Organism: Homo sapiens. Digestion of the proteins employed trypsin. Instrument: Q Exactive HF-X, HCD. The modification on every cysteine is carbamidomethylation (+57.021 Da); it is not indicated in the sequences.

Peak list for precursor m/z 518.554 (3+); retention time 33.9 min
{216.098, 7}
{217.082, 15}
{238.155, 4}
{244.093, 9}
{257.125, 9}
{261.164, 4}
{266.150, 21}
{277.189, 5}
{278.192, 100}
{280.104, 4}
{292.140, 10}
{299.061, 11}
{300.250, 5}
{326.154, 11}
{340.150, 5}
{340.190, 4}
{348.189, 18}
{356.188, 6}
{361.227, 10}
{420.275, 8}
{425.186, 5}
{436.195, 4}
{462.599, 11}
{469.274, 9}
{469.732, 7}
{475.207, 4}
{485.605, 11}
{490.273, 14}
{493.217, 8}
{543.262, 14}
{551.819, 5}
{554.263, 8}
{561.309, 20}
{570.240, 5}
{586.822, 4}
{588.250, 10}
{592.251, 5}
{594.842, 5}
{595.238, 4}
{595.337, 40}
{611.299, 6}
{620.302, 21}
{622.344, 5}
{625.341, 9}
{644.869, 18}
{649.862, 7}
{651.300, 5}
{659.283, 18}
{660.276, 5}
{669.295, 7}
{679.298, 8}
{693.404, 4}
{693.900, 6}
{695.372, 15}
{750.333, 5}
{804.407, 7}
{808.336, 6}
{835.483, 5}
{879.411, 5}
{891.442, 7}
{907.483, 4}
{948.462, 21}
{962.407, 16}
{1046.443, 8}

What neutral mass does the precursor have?
It comes to 1552.640 Da, via (m/z − 1.00728) × 3.

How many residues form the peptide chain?
The peptide is 14 residues long.

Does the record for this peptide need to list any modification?
Yes, it bears phosphorylation on T12 and a heavy SILAC label on R14.

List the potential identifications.
DTPGHGSGWAET[+79.9663]PR[+6.0201]
Confidence: secure, 99%
Lower-ranked matches: n/a

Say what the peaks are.
278.192 y2+, 620.302 y12-H3PO4++, 948.462 y9-H3PO4+, 561.309 y5-H3PO4+, 659.283 y5+, 217.082 b2+, 490.273 y4-H3PO4+, 543.262 y10-H3PO4++, 361.227 y3-H3PO4+, 292.140 int PGH, 588.250 y4+, 1046.443 y9+, 493.217 int PGHGSG, 669.295 y12++, 804.407 y7-H3PO4+, 891.442 y8-H3PO4+, 570.240 y4-H2O+, 592.251 y10++, 660.276 y12-H2O++, 436.195 int PGHGS, 261.164 y2-NH3+

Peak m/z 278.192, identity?
m/z 278.192 is due to y2+, that is, the last 2 residues (PR), charge 1+.

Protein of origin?
Splicing factor 3B subunit 1 (SF3B1, O75533), residues 302 to 315.

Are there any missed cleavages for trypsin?
Count: 0.

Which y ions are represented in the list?
y2, y4, y5, y9, y10 and y12.